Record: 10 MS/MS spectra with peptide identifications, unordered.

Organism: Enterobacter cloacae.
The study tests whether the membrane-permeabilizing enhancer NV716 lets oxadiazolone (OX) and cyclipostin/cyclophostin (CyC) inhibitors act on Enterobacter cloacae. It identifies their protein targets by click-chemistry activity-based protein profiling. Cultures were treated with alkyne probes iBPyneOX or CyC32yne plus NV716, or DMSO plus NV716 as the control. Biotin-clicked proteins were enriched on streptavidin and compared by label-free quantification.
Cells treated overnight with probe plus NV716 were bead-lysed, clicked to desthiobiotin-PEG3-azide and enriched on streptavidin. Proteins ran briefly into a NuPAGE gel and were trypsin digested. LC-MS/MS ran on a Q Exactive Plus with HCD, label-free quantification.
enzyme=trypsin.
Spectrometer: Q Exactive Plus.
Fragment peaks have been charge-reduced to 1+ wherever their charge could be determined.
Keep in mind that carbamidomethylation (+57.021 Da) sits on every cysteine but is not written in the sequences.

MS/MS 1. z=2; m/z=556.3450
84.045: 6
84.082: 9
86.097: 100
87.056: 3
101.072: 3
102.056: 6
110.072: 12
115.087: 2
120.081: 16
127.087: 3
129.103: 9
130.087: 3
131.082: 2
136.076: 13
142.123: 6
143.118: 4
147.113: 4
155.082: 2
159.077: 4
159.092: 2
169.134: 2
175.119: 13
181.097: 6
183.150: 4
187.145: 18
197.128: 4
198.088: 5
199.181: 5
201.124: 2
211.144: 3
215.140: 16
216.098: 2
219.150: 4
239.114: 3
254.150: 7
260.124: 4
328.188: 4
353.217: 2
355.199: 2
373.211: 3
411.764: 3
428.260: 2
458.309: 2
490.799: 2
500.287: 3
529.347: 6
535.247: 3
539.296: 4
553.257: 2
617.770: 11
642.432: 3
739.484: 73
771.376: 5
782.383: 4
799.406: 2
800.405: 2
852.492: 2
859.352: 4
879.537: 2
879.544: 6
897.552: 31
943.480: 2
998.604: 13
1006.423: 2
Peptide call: ITGTPLAALVR - 99%
Identified fragments: imm L/I 86.097 | internal-TG-28 131.082 | internal-TG 159.077 | y_1 175.119 | internal-PL-28 183.150 | a_2 187.145 | b_2-18 197.128 | internal-PL 211.144 | b_2 215.140 | b_3-18 254.150 | internal-TGT 260.124 | internal-PLAA 353.217 | b_4-18 355.199 | b_4 373.211 | y_8-18^2+ 411.764 | y_4 458.309 | y_10-18^2+ 490.799 | y_5 529.347 | y_6 642.432 | y_7 739.484 | y_9-18 879.544 | y_9 897.552 | y_10 998.604

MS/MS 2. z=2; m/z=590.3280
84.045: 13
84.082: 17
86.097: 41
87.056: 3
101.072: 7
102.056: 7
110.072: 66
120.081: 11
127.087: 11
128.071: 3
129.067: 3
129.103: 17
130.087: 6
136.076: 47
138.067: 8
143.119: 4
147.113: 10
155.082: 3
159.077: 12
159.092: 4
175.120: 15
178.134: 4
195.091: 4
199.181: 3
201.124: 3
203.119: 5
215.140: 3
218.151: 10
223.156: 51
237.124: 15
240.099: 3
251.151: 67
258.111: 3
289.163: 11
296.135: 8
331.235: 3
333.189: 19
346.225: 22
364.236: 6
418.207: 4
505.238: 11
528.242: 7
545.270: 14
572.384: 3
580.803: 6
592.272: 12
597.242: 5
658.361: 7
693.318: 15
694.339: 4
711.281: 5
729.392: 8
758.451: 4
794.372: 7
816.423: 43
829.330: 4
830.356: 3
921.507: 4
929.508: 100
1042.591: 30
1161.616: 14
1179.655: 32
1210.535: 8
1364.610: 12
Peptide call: HLLSALPDSAR - 99%
Identified fragments: imm L/I 86.097 | imm H 110.072 | internal-SA 159.077 | y_1 175.120 | internal-LS 201.124 | a_2 223.156 | b_2 251.151 | y_3 333.189 | b_3-18 346.225 | b_3 364.236 | y_5-17 528.242 | y_5 545.270 | y_7 729.392 | y_8 816.423 | y_9 929.508 | y_10 1042.591 | prec 1179.655

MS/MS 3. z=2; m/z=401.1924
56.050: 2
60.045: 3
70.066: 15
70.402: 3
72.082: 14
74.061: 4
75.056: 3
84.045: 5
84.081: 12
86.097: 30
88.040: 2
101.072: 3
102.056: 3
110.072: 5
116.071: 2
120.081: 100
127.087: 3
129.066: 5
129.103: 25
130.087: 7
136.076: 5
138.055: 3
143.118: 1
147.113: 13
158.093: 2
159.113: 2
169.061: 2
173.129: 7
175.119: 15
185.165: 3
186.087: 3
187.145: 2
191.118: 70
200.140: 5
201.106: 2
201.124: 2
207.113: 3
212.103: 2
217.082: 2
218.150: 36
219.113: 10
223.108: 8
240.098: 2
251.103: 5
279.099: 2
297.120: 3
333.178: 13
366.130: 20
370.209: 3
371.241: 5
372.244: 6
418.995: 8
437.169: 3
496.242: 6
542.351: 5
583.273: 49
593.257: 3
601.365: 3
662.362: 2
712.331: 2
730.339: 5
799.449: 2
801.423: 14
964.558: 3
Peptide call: AFSYDAK - 99%
Identified fragments: imm S 60.045 | imm K-17 84.081 | imm D 88.040 | imm F 120.081 | y_1-18 129.103 | y_1-17 130.087 | imm Y 136.076 | y_1 147.113 | a_2 191.118 | y_2-18 200.140 | y_2-17 201.124 | y_2 218.150 | b_2 219.113 | internal-SY-28 223.108 | internal-SY 251.103 | internal-YD 279.099 | y_3 333.178 | internal-SYD 366.130 | internal-SYDA 437.169 | y_4 496.242 | y_5 583.273 | y_6-18 712.331 | y_6 730.339

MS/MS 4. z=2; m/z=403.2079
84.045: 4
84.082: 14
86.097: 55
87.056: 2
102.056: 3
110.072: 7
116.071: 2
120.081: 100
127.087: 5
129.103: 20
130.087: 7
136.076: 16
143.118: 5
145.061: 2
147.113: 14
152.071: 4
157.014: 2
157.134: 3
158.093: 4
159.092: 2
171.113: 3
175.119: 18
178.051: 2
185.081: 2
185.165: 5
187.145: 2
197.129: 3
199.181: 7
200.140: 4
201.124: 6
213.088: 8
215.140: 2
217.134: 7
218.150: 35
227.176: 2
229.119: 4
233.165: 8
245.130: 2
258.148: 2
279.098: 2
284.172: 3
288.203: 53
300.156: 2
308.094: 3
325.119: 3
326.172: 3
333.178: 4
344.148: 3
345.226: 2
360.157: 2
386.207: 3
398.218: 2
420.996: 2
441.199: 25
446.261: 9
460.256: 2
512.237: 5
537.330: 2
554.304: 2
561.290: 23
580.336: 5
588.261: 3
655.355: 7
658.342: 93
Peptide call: FPDLDAK - 99%
Identified fragments: imm K-17 84.082 | imm L/I 86.097 | imm F 120.081 | y_1-18 129.103 | y_1-17 130.087 | y_1 147.113 | y_2-18 200.140 | y_2-17 201.124 | internal-PD 213.088 | a_2 217.134 | y_2 218.150 | internal-DL 229.119 | b_2 245.130 | internal-LDA 300.156 | internal-PDL 326.172 | y_3 333.178 | internal-DLD 344.148 | b_3 360.157 | internal-PDLD 441.199 | y_4 446.261 | internal-PDLDA 512.237 | y_5 561.290 | b_5 588.261 | y_6 658.342

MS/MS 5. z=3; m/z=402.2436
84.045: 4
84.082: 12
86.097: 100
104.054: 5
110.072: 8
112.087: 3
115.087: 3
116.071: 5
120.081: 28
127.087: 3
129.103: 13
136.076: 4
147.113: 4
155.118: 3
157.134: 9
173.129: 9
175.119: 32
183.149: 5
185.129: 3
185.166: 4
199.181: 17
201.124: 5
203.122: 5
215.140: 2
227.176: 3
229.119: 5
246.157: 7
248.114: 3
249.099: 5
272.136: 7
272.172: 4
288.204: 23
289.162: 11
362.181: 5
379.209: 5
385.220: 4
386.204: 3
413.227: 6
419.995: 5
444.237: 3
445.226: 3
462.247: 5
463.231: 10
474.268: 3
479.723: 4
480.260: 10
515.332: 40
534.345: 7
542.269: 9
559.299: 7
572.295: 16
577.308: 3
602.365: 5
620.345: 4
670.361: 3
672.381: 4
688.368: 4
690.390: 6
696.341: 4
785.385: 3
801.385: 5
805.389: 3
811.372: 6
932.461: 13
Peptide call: QHITPILINR - 99%
Identified fragments: imm Q-17 84.045 | imm L/I 86.097 | imm H 110.072 | imm R-17 112.087 | y_1 175.119 | internal-IL-28 199.181 | internal-IT 215.140 | internal-IL 227.176 | b_2-18 248.114 | b_2-17 249.099 | y_2-17 272.136 | y_2 289.162 | b_3-17 362.181 | b_3 379.209 | y_3-17 385.220 | b_4-18 462.247 | b_4-17 463.231 | b_4 480.260 | y_4 515.332 | b_5-18 559.299 | b_5 577.308 | b_6-18 672.381 | b_6 690.390

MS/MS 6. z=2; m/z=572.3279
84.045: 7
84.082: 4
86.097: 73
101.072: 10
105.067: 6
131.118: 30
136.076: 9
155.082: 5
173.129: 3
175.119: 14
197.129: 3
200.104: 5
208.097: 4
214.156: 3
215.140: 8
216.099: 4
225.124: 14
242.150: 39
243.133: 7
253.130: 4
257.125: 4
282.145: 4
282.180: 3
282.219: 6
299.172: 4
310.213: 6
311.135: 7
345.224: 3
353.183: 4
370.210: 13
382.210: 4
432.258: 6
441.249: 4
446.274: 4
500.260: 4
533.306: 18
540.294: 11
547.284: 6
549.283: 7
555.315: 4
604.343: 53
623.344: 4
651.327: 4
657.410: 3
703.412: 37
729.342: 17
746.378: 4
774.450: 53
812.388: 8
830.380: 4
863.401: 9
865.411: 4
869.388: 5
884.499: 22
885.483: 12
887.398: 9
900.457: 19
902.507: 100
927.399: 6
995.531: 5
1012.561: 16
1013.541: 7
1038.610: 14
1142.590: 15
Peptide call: LQQAVASTGLR - 99%
Identified fragments: imm Q-17 84.045 | imm L/I 86.097 | imm Q 101.072 | y_1 175.119 | internal-QA 200.104 | a_2 214.156 | b_2-17 225.124 | b_2 242.150 | internal-QQ 257.125 | internal-QAV 299.172 | y_3 345.224 | b_3-17 353.183 | b_3 370.210 | b_4 441.249 | y_4 446.274 | y_5 533.306 | y_6 604.343 | y_7 703.412 | y_8 774.450 | y_9-18 884.499 | y_9-17 885.483 | y_9 902.507 | y_10-18 1012.561 | y_10-17 1013.541

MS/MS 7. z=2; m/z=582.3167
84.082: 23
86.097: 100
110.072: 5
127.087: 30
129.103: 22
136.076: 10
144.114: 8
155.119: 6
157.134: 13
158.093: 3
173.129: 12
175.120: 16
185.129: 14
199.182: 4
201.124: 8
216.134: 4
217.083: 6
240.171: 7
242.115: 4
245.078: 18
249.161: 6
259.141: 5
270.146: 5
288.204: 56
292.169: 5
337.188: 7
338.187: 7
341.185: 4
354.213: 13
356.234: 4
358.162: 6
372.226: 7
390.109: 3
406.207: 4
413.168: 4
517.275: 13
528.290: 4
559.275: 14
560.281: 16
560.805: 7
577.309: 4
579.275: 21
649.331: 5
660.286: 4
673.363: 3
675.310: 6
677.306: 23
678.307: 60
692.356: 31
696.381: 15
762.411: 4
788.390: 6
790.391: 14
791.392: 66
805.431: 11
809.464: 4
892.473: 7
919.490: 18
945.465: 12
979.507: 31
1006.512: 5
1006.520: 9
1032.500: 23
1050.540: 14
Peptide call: IASSLISESTR - 99%
Identified fragments: imm L/I 86.097 | a_2 157.134 | y_1-17 158.093 | y_1 175.120 | b_2 185.129 | y_2-17 259.141 | b_4-18 341.185 | y_5 579.275 | y_6 692.356 | y_7 805.431 | y_8 892.473 | y_9 979.507 | y_10 1050.540

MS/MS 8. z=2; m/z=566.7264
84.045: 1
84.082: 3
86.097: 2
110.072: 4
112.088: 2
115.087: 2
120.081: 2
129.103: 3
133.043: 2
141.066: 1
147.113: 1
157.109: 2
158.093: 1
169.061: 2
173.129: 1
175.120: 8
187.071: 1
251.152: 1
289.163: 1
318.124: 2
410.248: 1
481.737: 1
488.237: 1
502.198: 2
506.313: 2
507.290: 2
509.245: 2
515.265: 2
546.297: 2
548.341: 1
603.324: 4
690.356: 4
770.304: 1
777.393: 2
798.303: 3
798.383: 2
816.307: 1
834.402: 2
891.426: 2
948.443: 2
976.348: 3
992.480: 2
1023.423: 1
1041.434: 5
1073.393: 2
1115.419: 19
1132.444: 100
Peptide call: RCSCSFCR - 90%
Identified fragments: imm R-17 112.088 | imm F 120.081 | imm C(cam) 133.043 | y_1-18 157.109 | y_1-17 158.093 | y_1 175.120 | y_2-17 318.124 | a_6 770.304 | b_6 798.303 | y_6 816.307 | y_7 976.348 | prec 1132.444

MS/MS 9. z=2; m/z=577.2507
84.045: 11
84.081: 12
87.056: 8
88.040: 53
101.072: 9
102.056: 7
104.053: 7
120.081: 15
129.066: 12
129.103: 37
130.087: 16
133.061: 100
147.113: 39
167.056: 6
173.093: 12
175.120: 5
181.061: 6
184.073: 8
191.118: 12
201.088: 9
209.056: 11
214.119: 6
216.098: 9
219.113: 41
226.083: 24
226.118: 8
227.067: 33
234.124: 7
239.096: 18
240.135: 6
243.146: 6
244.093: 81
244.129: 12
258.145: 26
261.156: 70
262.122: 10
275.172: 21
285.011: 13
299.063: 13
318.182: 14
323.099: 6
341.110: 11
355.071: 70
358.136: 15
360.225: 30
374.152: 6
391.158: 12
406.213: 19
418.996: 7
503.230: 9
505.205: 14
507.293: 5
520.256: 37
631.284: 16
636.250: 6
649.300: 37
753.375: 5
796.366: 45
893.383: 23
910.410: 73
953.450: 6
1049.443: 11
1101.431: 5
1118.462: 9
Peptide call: DQNFENMQK - 99%
Identified fragments: imm E-18 84.045 | imm K-17 84.081 | imm N 87.056 | a_1 88.040 | imm Q 101.072 | imm E 102.056 | imm M 104.053 | imm F 120.081 | y_1-18 129.103 | y_1-17 130.087 | y_1 147.113 | a_2 216.098 | b_2-18 226.083 | b_2-17 227.067 | b_2 244.093 | y_2-17 258.145 | y_2 275.172 | b_3-17 341.110 | b_3 358.136 | internal-NMQ 374.152 | y_3 406.213 | y_4-17 503.230 | b_4 505.205 | y_4 520.256 | y_5-18 631.284 | y_5 649.300 | y_6 796.366 | y_7-17 893.383 | y_7 910.410

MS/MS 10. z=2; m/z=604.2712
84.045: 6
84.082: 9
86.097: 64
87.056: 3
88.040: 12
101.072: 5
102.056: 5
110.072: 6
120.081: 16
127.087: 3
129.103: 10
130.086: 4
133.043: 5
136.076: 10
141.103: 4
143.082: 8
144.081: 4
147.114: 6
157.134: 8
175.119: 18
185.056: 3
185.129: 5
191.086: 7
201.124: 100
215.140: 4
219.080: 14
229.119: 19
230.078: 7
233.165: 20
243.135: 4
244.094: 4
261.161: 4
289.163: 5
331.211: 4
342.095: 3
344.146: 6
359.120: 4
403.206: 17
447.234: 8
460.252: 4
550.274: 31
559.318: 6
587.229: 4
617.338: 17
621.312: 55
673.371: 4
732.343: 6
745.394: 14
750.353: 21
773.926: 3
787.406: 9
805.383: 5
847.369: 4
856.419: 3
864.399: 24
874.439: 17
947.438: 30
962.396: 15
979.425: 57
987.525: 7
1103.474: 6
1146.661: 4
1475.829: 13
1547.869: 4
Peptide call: DIDNEAFNNR - 99%
Identified fragments: imm E-18 84.045 | imm L/I 86.097 | imm N 87.056 | a_1 88.040 | imm E 102.056 | imm F 120.081 | y_1 175.119 | a_2 201.124 | b_2 229.119 | internal-DN 230.078 | internal-NE 244.094 | y_2 289.163 | b_3 344.146 | internal-DNE 359.120 | y_3 403.206 | y_4 550.274 | b_5 587.229 | y_5 621.312 | y_6-18 732.343 | y_6 750.353 | y_7-17 847.369 | y_7 864.399 | y_8-17 962.396 | y_8 979.425